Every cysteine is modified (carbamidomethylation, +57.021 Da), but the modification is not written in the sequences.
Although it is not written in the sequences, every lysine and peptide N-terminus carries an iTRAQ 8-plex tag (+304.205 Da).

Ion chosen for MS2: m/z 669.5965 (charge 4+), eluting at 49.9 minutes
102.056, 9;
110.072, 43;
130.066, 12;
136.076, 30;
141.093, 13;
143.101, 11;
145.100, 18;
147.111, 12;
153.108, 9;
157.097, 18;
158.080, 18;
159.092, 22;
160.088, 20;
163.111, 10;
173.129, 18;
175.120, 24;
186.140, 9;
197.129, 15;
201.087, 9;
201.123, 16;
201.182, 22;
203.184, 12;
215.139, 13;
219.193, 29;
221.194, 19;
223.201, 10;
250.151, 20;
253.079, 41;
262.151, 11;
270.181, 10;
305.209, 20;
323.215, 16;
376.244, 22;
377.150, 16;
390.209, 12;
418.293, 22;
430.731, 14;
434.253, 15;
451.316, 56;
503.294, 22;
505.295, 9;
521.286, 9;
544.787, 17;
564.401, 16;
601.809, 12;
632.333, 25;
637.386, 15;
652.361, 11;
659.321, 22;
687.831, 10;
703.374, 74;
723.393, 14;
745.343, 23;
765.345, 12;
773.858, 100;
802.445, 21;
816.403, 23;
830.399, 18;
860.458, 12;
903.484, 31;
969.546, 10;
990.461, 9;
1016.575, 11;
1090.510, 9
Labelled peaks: 102.06 -> imm E; 110.07 -> imm H; 173.13 -> internal-TV-28; 175.12 -> y1; 197.13 -> internal-LT-18; 201.09 -> internal-AE; 201.12 -> internal-TV; 215.14 -> internal-LT; 262.15 -> y2; 390.21 -> y3; 430.73 -> b5^2; 434.25 -> b1; 503.29 -> y4; 505.30 -> b2; 544.79 -> b7^2; 601.81 -> b8^2; 632.33 -> y5; 652.36 -> b3; 659.32 -> b9^2; 687.83 -> b10^2; 703.37 -> y6; 723.39 -> b4; 745.34 -> b11^2; 765.35 -> b12-17^2; 773.86 -> b12^2; 802.45 -> y7; 830.40 -> b13^2; 860.46 -> b5; 903.48 -> y8; 1016.58 -> y9
Sequence: EAFAHLDNDGDGILTVAELQSR, probability 99%
Modifications: only the fixed ones; Calculated mass: 2674.3505 Da; Matched intensity: 51%; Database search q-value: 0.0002; Precursor neutral mass: 2674.357 Da

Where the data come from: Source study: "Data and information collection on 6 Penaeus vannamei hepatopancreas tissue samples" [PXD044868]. The sample was obtained from Penaeus vannamei. Experimental condition: material: hepatopancreas; treatment: white spot syndrome virus infection; time: 12 h post infection. Peptides were produced with trypsin as the protease. Source instrument: Q Exactive HF.